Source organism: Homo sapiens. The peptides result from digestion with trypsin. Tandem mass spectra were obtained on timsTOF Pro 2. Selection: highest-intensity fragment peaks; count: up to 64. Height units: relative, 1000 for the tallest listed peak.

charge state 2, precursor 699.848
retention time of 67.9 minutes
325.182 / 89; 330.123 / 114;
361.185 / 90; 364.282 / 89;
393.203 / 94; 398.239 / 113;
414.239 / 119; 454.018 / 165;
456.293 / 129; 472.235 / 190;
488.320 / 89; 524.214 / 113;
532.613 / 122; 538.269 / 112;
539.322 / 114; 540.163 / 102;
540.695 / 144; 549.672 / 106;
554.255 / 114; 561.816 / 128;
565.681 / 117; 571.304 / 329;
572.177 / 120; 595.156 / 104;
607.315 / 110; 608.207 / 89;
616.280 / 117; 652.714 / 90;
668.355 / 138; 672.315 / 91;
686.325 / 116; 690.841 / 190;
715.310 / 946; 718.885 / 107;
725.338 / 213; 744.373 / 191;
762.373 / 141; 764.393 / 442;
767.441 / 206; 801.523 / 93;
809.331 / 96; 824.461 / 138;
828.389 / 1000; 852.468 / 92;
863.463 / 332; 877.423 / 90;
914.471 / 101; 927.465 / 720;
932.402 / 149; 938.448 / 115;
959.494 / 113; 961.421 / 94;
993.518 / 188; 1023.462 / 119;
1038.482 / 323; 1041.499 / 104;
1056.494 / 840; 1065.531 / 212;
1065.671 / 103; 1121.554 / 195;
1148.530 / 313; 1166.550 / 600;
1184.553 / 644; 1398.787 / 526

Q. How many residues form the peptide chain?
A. 11 amino acid residues.

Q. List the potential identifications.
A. TLQEVLTM(ox)EYR (very high, 99%)

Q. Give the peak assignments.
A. 325.182 -> b3-H2O, 472.235 -> b4, 571.304 -> b5, 690.841 -> prec-H2O 2+, 715.310 -> y5, 764.393 -> y6-CH4SO, 767.441 -> b7-H2O, 828.389 -> y6, 914.471 -> b8-H2O, 927.465 -> y7, 1038.482 -> y8-H2O, 1056.494 -> y8, 1166.550 -> y9-H2O, 1184.553 -> y9

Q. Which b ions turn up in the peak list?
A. b4 and b5.